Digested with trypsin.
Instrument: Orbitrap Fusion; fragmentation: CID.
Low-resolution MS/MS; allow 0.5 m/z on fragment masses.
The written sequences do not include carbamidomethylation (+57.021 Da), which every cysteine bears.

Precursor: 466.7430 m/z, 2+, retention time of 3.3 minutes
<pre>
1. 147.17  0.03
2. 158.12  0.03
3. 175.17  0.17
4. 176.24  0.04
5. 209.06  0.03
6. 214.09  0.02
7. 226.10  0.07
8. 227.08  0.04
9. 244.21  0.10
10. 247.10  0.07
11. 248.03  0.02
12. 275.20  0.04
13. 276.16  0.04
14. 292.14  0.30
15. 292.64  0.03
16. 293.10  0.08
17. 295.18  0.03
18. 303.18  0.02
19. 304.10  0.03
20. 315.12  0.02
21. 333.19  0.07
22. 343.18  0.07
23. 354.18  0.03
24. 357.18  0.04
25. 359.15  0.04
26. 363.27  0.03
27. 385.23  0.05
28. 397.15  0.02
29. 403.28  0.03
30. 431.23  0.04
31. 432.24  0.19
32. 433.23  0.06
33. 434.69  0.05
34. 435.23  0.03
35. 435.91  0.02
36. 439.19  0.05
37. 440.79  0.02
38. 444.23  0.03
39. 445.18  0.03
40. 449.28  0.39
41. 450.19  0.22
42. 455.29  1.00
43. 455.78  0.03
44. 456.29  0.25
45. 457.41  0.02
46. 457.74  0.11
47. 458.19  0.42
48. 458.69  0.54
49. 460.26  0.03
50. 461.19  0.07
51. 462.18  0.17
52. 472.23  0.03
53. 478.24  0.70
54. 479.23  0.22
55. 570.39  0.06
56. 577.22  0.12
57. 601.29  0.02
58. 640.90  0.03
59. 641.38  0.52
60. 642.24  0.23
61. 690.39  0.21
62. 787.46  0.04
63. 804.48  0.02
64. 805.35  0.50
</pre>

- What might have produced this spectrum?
  1. YKADPNPK (confidence 0.99)

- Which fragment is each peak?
  147.17 y1 | 244.21 y2 | 455.29 y4 | 570.39 y5 | 641.38 y6 | 292.14 b2 | 363.27 b3 | 478.24 b4 | 275.20 b2-NH3 | 460.26 b4-H2O | 461.19 b4-NH3 | 458.19 p-H2O²⁺ | 458.69 p-NH3²⁺ | 479.23 b4 13C | 642.24 y6 13C

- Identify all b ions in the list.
  b2, b3 and b4.

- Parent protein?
  Proteasome alpha-type subunits domain-containing protein (AB1Y20_000909, A0AB34K656), residues 256 to 263.

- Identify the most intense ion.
  Ion y4 is the peak at m/z 455.29: the last 4 residues (PNPK), charge 1+.